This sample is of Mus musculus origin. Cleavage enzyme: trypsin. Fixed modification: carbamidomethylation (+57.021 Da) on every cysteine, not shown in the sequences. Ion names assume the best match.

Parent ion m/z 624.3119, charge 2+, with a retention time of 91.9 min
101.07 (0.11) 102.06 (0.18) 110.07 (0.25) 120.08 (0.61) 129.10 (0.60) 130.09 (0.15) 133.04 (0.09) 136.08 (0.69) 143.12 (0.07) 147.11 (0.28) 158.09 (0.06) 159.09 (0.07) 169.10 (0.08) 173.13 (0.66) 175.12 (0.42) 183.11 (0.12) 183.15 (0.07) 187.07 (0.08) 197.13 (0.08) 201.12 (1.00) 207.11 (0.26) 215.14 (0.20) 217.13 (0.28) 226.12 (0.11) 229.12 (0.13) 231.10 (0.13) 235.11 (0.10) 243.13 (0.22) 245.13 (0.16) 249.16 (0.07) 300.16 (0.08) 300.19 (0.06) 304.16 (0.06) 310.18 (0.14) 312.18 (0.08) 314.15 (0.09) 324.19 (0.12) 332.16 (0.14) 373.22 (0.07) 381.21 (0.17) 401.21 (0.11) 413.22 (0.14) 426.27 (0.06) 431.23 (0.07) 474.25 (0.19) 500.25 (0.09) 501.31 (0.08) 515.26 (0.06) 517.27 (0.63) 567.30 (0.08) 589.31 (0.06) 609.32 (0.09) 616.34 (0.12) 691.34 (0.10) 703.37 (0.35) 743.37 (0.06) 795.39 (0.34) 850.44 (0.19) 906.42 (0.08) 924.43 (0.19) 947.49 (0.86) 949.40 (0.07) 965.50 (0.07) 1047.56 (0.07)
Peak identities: 147.11 y1 | 310.18 y2 | 381.21 y3 | 609.32 y5 | 795.39 y7 | 924.43 y8 | 324.19 b3 | 129.10 y1-H2O | 130.09 y1-NH3 | 906.42 y8-H2O | 183.11 a2 | 101.07 immonium Q | 102.06 immonium E | 136.08 immonium Y
Leading candidate: [Gln->pyro-Glu]-QVLEGEDIAYK
Assignment confidence: near certain, 99%
Runners-up: none found
Modified residues: cyclisation to pyroglutamate on the N-terminus
Calculated mass: 1246.6081 Da
Precursor error: +0.9 ppm
Bond coverage: 6 of 10
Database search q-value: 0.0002
Order taken from the database: Q1-L3, G5-E6, D7-I8
Probably mixed in: TVVPFSVPGTSR/2 at m/z 623.84, with 175.12 y1 | 201.12 b2 | 300.19 b3 | 517.27 y5 | 616.34 y6 | 703.37 y7 | 850.44 y8 | 947.49 y9